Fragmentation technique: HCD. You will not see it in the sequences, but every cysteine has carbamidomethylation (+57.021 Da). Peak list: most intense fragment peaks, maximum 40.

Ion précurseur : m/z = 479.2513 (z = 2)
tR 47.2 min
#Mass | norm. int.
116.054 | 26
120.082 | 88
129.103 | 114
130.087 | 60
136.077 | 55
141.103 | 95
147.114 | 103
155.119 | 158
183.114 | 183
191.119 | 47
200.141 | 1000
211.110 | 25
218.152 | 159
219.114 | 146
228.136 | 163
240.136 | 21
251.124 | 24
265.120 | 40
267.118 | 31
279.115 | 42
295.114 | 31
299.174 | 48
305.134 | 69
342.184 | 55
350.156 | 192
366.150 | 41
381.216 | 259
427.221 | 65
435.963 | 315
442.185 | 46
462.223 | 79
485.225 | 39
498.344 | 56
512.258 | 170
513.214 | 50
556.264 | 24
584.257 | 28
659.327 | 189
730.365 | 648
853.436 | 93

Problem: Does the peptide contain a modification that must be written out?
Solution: Nope.

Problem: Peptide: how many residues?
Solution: 8 amino acid residues.

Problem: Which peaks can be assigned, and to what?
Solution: 200.141 a(2), 730.365 y(6), 381.216 y(3), 350.156 internal AFM, 659.327 y(5), 512.258 y(4), 228.136 b(2), 218.152 y(2), 219.114 internal AF, 129.103 y(1)-18, 147.114 y(1), 120.082 imm(F), 130.087 y(1)-17, 136.077 imm(Y), 299.174 b(3), 191.119 internal AF-28, 442.185 internal FMY, 366.150 internal MYA, 267.118 internal MY-28, 295.114 internal MY, 211.110 b(2)-17

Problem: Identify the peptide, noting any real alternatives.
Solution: NIAFMYAK, confident